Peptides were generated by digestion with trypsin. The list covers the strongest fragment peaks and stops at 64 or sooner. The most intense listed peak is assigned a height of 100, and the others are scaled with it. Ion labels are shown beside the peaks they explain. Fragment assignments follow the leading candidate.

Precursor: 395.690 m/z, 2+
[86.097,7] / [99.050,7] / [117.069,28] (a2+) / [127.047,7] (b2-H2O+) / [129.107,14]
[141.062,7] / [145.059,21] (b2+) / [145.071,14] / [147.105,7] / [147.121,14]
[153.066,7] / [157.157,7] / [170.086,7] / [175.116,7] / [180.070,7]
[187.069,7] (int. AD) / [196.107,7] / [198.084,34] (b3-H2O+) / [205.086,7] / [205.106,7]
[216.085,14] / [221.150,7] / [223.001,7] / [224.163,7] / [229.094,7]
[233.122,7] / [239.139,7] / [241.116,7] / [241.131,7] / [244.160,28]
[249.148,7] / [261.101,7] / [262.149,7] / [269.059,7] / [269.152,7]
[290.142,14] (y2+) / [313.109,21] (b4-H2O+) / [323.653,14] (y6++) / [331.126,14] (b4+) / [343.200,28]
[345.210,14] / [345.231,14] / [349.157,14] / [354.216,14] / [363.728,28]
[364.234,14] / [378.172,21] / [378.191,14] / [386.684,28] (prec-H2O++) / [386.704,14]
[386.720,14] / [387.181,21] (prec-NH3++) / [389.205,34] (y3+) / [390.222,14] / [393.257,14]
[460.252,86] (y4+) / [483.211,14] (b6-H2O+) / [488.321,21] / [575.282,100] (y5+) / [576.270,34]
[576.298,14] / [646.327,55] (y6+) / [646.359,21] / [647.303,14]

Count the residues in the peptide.
It has 8 residues.

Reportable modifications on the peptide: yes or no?
None to report.

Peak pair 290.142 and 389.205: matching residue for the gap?
The step is 99.063; valine (V) has residue mass 99.068 and matches it.

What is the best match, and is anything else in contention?
- GSADAVRD	high

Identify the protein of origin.
Catalase (katA, P77872, Helicobacter pylori), residues 102 to 109.

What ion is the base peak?
What appears at m/z 575.282 is y5+, namely the last 5 residues (DAVRD), charge 1+.

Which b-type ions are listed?
b2 and b4.